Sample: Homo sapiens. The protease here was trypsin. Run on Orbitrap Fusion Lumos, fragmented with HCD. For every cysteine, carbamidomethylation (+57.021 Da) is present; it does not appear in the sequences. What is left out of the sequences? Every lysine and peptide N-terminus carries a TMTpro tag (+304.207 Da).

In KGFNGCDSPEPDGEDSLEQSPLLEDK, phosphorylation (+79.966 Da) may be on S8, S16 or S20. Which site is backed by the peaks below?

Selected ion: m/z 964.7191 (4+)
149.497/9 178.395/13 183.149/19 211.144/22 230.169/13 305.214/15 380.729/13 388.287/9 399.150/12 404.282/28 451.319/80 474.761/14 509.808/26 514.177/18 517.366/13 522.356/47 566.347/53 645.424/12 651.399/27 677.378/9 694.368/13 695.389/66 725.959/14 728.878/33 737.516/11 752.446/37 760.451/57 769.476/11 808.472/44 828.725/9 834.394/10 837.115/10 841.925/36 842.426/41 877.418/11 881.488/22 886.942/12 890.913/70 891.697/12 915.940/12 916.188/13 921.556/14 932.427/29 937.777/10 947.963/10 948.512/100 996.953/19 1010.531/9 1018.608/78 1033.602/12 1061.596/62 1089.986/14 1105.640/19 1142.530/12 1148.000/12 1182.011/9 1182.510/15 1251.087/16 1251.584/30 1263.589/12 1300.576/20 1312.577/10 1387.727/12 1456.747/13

Compatible with b10++ at 890.913, b12++ at 996.953 and b14++ at 1089.986: S8. Not compatible: S16. The assignment to S8 agrees with b10++ at 890.913, b12++ at 996.953 and y7 at 1105.640, while the assignment to S20 does not. Site: S8. Peptide: KGFNGCDS[Phospho]PEPDGEDSLEQSPLLEDK.

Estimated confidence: 0.99
What each peak is: 451.319 (y1 +K); 566.347 (y2 +D); 695.389 (y3 +E); 808.472 (y4 +L); 921.556 (y5 +L); 1018.608 (y6 +P); 509.808 (y6++); 1105.640 (y7 +S); 737.516 (b1 +K); 1387.727 (b7); 694.368 (b7++); 890.913 (b10++ +S[Phospho]PE); 996.953 (b12++ +PD); 1089.986 (b14++ +GE); 677.378 (y3-H2O); 1456.747 (b8-H3PO4); 728.878 (b8-H3PO4++); 841.925 (b10-H3PO4++); 947.963 (b12-H3PO4++); 1182.011 (b16-H2O++); 1182.510 (b16-NH3++); 183.149 (int PL-CO); 211.144 (int PL); 399.150 (int EPDG); 514.177 (int PDGED); 305.214 (intact tag); 842.426 (b10-H3PO4++ isotope)